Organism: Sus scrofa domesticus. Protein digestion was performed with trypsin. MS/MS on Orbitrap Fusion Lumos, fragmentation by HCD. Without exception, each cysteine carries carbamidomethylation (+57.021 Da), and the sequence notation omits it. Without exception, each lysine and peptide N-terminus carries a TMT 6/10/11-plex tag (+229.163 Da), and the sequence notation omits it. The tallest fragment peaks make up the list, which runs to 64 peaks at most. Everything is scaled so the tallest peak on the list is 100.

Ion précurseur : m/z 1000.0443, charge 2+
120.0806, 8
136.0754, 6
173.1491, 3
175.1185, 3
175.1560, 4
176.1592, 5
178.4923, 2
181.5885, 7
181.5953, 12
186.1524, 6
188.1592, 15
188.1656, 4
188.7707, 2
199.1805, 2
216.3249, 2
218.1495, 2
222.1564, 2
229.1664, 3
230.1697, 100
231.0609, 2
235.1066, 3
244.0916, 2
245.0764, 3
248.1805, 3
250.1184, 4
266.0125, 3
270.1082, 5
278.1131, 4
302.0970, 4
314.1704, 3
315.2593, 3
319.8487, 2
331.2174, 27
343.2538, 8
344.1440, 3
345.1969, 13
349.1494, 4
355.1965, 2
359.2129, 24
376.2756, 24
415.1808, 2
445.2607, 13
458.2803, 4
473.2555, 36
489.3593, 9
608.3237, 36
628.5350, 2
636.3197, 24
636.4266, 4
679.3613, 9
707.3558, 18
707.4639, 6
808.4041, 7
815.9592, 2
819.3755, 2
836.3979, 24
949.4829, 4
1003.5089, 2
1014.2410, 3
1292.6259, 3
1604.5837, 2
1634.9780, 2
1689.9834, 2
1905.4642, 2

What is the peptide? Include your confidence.
1) ENYAELLDDAFLK	99%

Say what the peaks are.
- y1 +K, 376.2756
- y2 +L, 489.3593
- y3 +F, 636.4266
- y4 +A, 707.4639
- b1 +E, 359.2129
- b2 +N, 473.2555
- b3 +Y, 636.3197
- b4 +A, 707.3558
- b5 +E, 836.3979
- b6 +L, 949.4829
- b9 +LDD, 1292.6259
- b5-NH3, 819.3755
- a1, 331.2174
- a2, 445.2607
- a3, 608.3237
- a4, 679.3613
- a5, 808.4041
- internal DD, 231.0609
- internal YA, 235.1066
- internal NY-CO, 250.1184
- internal NY, 278.1131
- internal DDA, 302.0970
- internal AEL, 314.1704
- internal LDD, 344.1440
- internal NYA, 349.1494
- internal LDDA, 415.1808
- F immonium, 120.0806
- Y immonium, 136.0754
- intact tag, 230.1697

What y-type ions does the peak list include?
y1, y2, y3 and y4.

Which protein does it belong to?
Collagen alpha-1(VI) chain (A0A480QX91), residues 912 to 924; it is shared, with other genes numbering 6.